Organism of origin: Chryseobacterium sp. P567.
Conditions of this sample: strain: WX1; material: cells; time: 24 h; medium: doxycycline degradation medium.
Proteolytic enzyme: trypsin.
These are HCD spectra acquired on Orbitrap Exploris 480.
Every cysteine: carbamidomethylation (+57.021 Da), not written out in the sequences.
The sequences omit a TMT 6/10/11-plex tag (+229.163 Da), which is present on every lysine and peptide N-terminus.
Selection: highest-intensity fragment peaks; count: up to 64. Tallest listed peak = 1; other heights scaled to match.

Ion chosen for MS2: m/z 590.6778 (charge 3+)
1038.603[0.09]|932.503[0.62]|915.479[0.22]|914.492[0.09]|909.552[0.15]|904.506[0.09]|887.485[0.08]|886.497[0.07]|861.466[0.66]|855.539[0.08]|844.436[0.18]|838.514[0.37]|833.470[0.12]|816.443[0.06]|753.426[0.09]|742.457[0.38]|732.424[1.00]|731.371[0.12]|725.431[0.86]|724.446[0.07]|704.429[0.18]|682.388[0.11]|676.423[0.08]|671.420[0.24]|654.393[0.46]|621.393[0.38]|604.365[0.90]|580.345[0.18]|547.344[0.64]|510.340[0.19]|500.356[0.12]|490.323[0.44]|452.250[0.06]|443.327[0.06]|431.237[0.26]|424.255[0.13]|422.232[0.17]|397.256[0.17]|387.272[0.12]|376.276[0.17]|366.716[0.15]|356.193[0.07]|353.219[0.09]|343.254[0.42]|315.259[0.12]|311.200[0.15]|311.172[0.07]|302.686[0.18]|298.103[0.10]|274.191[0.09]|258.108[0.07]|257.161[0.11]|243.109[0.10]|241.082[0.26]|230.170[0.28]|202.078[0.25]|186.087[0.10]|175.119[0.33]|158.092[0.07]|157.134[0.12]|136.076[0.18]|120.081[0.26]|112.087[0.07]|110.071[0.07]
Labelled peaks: none
Proposed peptide: no peptide assigned